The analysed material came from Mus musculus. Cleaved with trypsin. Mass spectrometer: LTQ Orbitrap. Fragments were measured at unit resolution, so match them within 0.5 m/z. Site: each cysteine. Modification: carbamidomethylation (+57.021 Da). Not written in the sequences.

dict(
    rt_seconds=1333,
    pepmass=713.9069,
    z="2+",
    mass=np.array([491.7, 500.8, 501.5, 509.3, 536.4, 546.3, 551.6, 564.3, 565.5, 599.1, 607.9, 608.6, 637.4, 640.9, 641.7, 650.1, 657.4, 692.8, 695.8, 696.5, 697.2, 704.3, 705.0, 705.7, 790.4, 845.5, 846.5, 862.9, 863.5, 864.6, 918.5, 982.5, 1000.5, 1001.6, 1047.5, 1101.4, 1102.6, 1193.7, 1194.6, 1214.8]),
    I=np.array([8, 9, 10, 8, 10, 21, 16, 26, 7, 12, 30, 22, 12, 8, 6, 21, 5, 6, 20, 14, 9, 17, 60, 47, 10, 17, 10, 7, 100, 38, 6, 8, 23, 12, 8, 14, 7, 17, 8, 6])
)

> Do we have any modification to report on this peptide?
No modification to report.

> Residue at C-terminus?
Lysine, i.e. K.

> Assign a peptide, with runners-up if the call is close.
LVLTHPEKFQSK (0.99)

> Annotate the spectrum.
y4+ at 509.3, y5+ at 637.4, y7+ at 863.5, y8+ at 1000.5, y8++ at 500.8, y9+ at 1101.4, y10+ at 1214.8, y10++ at 607.9, y11++ at 657.4, b5+ at 564.3, b7+ at 790.4, b8+ at 918.5, b10+ at 1193.7, b11++ at 640.9, y8-H2O+ at 982.5, b5-H2O+ at 546.3, b9-H2O+ at 1047.5, a5+ at 536.4, p-H2O++ at 705.0, b5+ isotope at 565.5, y7+ isotope at 864.6, y8+ isotope at 1001.6, y9+ isotope at 1102.6, b10+ isotope at 1194.6